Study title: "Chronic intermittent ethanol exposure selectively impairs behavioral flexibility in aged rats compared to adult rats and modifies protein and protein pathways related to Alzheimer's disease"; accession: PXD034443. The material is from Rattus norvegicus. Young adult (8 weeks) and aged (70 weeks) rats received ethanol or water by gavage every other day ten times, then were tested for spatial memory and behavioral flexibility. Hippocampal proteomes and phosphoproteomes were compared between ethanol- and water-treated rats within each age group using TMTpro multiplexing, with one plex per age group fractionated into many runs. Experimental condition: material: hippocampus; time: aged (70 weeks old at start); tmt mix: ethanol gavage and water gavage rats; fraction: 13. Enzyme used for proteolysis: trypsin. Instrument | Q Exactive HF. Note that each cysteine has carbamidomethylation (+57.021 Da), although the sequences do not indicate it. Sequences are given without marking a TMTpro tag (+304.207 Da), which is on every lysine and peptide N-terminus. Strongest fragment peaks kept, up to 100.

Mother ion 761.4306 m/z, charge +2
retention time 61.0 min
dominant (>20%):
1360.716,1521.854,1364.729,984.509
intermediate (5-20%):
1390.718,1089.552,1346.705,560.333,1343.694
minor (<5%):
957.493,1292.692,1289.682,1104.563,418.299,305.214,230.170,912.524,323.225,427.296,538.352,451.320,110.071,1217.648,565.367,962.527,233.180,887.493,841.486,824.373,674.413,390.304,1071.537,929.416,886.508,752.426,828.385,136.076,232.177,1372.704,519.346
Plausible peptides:
1. LFPNADSK with a sodium ion in place of a proton (+21.982 Da) (unlocalised): 40%
Precursor neutral mass: 1520.847 Da
Ions assigned:
1521.854	p
984.509	b6
957.493	y6
1104.563	y7
418.299	b1
305.214	cleaved tag
538.352	y2
451.320	y1
565.367	b2
390.304	a1
1071.537	b7
752.426	p-H2O++